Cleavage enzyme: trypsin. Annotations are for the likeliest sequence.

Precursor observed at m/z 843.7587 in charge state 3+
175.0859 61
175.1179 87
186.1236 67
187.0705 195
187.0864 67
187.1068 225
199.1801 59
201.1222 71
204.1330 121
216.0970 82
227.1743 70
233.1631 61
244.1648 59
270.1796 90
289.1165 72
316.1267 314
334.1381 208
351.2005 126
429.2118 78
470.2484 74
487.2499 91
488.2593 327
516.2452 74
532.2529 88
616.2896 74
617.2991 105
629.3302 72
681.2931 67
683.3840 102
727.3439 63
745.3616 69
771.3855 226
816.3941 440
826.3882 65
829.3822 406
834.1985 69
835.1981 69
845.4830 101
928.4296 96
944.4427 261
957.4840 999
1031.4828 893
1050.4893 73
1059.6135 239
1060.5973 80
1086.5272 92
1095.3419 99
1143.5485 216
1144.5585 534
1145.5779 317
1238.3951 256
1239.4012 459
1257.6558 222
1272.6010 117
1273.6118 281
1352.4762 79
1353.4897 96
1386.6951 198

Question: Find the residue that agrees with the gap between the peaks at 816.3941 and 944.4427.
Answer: It works out to 128.0486, which fits glutamine (Q) (residue mass 128.0586).

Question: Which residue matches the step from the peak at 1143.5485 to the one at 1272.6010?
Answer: A difference of 129.0525 is observed; it matches glutamate (E), residue mass 129.0426.

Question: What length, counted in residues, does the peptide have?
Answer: Length: 22 residues.

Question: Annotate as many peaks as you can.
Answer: 186.1236 is y2-18, 187.1068 is b2, 199.1801 is LI-28 internal, 201.1222 is LS internal, 204.1330 is y2, 216.0970 is SQ internal, 227.1743 is LI internal, 316.1267 is WE internal, 351.2005 is y3, 429.2118 is IWE internal, 470.2484 is y4-18, 487.2499 is b5, 488.2593 is y4, 516.2452 is y9^2, 616.2896 is b6, 617.2991 is y5, 629.3302 is y11^2, 727.3439 is y6-18, 745.3616 is y6, 816.3941 is y7, 826.3882 is b8-18, 944.4427 is y8, 957.4840 is b9, 1031.4828 is y9, 1143.5485 is b10, 1144.5585 is y10, 1257.6558 is y11, 1272.6010 is b11, 1386.6951 is y12

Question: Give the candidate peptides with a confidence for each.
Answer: SVDGKEDLIWELLSQAQEHFGK
P(correct): 0.99